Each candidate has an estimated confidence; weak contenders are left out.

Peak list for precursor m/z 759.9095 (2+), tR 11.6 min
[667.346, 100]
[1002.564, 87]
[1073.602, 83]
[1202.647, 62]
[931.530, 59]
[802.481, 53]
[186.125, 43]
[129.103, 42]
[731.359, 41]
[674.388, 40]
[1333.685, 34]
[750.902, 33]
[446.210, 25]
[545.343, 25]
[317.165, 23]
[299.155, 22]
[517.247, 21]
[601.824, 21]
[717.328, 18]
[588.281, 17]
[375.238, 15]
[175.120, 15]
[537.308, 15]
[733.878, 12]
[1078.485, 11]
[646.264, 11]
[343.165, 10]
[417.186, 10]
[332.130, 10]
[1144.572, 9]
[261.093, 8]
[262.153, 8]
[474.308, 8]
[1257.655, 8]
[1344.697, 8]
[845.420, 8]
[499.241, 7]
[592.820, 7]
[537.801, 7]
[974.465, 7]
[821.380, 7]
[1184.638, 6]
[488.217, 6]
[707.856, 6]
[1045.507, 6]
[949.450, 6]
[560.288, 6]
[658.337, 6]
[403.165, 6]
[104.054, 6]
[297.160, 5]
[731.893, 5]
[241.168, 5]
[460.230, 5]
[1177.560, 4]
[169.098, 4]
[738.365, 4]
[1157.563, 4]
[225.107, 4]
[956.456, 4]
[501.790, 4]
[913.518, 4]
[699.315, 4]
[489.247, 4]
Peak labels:
mz,ion
667.35,y12++
1002.56,y9+
1073.60,y10+
1202.65,y11+
931.53,y8+
802.48,y7+
186.13,b2+
674.39,y6+
1333.69,y12+
750.90,precursor-H2O++
446.21,b4+
545.34,y5+
317.17,b3+
299.16,b3-H2O+
517.25,b5+
601.82,y11++
717.33,b7+
588.28,b6+
375.24,y3+
175.12,y1+
537.31,y10++
332.13,int(MEA)
1144.57,b11+
261.09,int(ME)
262.15,y2+
474.31,y4+
1257.66,b12+
1344.70,b13+
845.42,b8+
499.24,b5-H2O+
592.82,y11-H2O++
974.47,b9+
1184.64,y11-H2O+
1045.51,b10+
560.29,a6+
658.34,y12-H2O++
403.17,int(MEAA)
104.05,imm(M)
169.10,b2-NH3+
956.46,b9-H2O+
501.79,y9++
913.52,y8-H2O+
699.32,b7-H2O+
Proposed peptide: GKMEAAEKEAVLSR - confident, 99%
Monoisotopic mass: 1517.7872 Da; Share of listed intensity explained: 82%; Backbone bonds with an ion: 12 of 13; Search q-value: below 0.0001; Protein's organism: Acididesulfobacillus acetoxydans; Residues whose order the peaks leave open: G1-K2
Likely also present: VNEVEQGEMSAQAK/2 at m/z 760.36, with b3+ 343.17, y9+ 949.45, y10+ 1078.49, y11+ 1177.56

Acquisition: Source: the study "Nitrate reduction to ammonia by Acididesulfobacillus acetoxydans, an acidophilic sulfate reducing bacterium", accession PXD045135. The specimen is from Acididesulfobacillus acetoxydans. Sample details: strain: DSM 29876; material: cells; medium: anoxic basal medium with glycerol and yeast extract; time: mid-exponential phase; treatment: sulfate as electron acceptor (20 mM sulfate). Protease: trypsin. Peptides were fragmented with HCD and the spectra were recorded on Orbitrap Exploris 480.